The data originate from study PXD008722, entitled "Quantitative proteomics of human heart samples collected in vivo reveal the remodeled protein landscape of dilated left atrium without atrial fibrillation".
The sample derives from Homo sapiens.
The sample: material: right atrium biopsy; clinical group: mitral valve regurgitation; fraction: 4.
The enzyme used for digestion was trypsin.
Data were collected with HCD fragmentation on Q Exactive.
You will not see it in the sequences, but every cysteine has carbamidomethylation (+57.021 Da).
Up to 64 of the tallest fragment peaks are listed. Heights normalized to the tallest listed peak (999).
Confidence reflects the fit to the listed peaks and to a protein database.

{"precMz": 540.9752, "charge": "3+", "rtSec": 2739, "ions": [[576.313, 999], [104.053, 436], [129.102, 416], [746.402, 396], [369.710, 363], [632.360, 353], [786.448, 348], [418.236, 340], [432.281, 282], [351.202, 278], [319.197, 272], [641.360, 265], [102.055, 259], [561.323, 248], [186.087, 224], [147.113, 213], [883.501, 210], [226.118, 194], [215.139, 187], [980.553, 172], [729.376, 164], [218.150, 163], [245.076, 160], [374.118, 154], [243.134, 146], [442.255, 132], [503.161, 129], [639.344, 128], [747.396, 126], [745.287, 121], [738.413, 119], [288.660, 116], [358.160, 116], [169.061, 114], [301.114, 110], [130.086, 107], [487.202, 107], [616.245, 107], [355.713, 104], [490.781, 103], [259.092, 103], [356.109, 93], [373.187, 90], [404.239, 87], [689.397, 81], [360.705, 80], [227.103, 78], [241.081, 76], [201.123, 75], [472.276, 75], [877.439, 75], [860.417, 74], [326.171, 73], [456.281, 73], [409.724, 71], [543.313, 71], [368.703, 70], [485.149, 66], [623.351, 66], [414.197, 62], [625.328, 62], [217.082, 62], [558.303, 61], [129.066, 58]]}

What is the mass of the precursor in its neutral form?
1619.904 Da; that is (m/z − 1.00728) times 3.

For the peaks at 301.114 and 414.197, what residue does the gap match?
Gap 113.083: leucine or isoleucine (L/I), residue mass 113.084.

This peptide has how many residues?
15 residues in total.

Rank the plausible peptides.
#1 GQDIKVPPPLPQFGK, 0.99

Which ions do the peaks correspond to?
{"y1-H2O": 129.102, "y1-NH3": 130.086, "y1": 147.113, "b2-NH3": 169.061, "b2": 186.087, "int. PQ": 226.118, "y5++": 288.660, "b3": 301.114, "y3": 351.202, "b7-H2O++": 360.705, "b7++": 369.710, "int. PQF": 373.187, "b8-NH3++": 409.724, "b4": 414.197, "b8++": 418.236, "y8++": 442.255, "int. DIKV": 456.281, "y9++": 490.781, "y5": 576.313, "b6-H2O": 623.351, "b6": 641.360, "y6": 689.397, "b7": 738.413, "y7": 786.448, "y8": 883.501, "y9": 980.553}
Another precursor seems to contribute: LEDEEEMNAELTAK/3 at m/z 541.25, with y2 218.150, b2 243.134, y3 319.197, b3 358.160, y4 432.281, b4 487.202, y5 561.323, b5 616.245, y6 632.360, b6 745.287, y7 746.402, y8 877.439